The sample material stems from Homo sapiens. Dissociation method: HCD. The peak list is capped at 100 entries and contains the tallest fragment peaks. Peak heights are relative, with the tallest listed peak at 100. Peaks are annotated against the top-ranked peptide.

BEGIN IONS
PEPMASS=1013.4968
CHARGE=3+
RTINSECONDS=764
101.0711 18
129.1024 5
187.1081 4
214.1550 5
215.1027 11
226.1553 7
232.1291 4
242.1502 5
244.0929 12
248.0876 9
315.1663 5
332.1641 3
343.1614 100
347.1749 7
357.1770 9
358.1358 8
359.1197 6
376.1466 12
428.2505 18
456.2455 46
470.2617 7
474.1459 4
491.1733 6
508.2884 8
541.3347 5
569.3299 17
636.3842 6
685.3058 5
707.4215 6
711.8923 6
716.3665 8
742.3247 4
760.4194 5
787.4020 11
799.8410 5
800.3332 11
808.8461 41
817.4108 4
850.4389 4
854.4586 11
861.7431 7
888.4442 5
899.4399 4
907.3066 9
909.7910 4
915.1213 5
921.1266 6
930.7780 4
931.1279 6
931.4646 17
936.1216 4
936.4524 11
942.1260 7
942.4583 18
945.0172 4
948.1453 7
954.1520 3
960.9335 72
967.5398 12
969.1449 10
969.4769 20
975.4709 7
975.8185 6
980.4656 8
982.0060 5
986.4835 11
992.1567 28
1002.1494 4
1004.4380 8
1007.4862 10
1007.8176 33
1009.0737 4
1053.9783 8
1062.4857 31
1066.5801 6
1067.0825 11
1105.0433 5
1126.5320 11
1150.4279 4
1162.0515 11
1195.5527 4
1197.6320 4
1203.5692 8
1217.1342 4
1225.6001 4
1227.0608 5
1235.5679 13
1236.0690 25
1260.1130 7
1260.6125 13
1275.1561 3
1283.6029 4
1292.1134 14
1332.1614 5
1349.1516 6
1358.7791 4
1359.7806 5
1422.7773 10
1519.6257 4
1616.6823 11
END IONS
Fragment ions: 248.0876 y2; 376.1466 y3; 491.1733 y4; 907.3066 y7; 1150.4279 y9; 1519.6257 y13; 1616.6823 y14; 808.8461 y14(2+); 1062.4857 y20(2+); 1126.5320 y21(2+); 1162.0515 y22(2+); 1235.5679 y23(2+); 1292.1134 y24(2+); 899.4399 y25(3+); 942.1260 y26(3+); 980.4656 y27(3+); 215.1027 b2; 343.1614 b3; 456.2455 b4; 569.3299 b5; 716.3665 b6; 787.4020 b7; 1197.6320 b12; 1422.7773 b14; 711.8923 b14(2+); 760.4194 b15(2+); 945.0172 b19(2+); 1009.0737 b20(2+); 1066.5801 b21(2+); 1217.1342 b23(2+); 1332.1614 b25(2+); 358.1358 y3-H2O; 359.1197 y3-NH3; 474.1459 y4-NH3; 799.8410 y14-H2O(2+); 800.3332 y14-NH3(2+); 1053.9783 y20-NH3(2+); 1203.5692 y23-CH4SO(2+); 1227.0608 y23-NH3(2+); 1260.1130 y24-CH4SO(2+); 1283.6029 y24-NH3(2+); 1358.7791 b14-CH4SO; 187.1081 a2; 315.1663 a3; 428.2505 a4; 541.3347 a5; 992.1567 precursor-CH4SO(3+); 1007.4862 precursor-H2O(3+); 1007.8176 precursor-NH3(3+); 214.1550 internal-QI-CO; 226.1553 internal-KP; 242.1502 internal-QI; 244.0929 internal-DQ; 332.1641 internal-IM(ox)A; 347.1749 internal-M(ox)AK; 357.1770 internal-DQI; 470.2617 internal-DQII; 508.2884 internal-PAGGPK; 101.0711 imm. Q; 942.4583 y26(3+) iso1; 1067.0825 b21(2+) iso1; 1236.0690 y23(2+) iso1; 1260.6125 y24-CH4SO(2+) iso1; 1359.7806 b14-CH4SO iso1
Candidate: VDQIIM(ox)AKPAGGPKPPSGKKDWDDDQND
Confidence in the match: 99%
Molecular formula: C130H204N36O46S
Share of listed intensity explained: 72%
Bonds covered: 18 of 27